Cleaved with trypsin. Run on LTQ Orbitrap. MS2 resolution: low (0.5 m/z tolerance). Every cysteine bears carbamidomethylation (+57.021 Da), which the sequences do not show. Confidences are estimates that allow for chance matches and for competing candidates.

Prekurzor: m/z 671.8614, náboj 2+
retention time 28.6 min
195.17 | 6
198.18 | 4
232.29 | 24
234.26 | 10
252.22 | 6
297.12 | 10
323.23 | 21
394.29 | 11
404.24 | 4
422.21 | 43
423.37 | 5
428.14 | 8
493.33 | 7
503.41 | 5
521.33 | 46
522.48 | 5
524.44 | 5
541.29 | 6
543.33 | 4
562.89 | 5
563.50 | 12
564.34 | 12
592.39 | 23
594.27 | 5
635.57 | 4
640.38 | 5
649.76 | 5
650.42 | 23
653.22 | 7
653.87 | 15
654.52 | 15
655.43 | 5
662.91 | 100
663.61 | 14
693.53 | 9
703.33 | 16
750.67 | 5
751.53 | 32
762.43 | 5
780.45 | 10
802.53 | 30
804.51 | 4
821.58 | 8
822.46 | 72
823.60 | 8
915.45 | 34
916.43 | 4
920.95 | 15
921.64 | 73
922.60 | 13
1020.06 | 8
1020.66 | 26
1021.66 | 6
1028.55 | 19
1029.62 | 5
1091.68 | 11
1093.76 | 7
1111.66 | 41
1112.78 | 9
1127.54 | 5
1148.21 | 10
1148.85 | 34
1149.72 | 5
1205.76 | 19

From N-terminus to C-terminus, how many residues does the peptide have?
The peptide has 14 residues.

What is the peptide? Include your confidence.
* HGGAVVATSPLDGR(+6) 0.99

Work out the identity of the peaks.
b2: 195.17
b3-H2O: 234.26
b3: 252.22
b4: 323.23
a5: 394.29
b5-H2O: 404.24
b5: 422.21
b5+i: 423.37
a6: 493.33
b6-H2O: 503.41
b6: 521.33
b6+i: 522.48
y5: 563.50
b7: 592.39
y6: 650.42
prec-H2O^2: 662.91
b8: 693.53
y7: 751.53
b9-H2O: 762.43
b9: 780.45
y8-H2O: 804.51
y8: 822.46
y8+i: 823.60
y9: 921.64
y9+i: 922.60
y10: 1020.66
y10+i: 1021.66
y11: 1091.68
y12: 1148.85
y12+i: 1149.72
y13: 1205.76

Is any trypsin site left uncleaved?
Zero missed sites.

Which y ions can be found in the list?
y5, y6, y7, y8, y9, y10, y11, y12 and y13.

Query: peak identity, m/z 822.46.
m/z: 822.46 | Ion: y8 | Description: the last 8 residues (ATSPLDGR), charge 1+

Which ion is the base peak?
m/z 662.91: prec-H2O^2, the whole peptide after loss of water.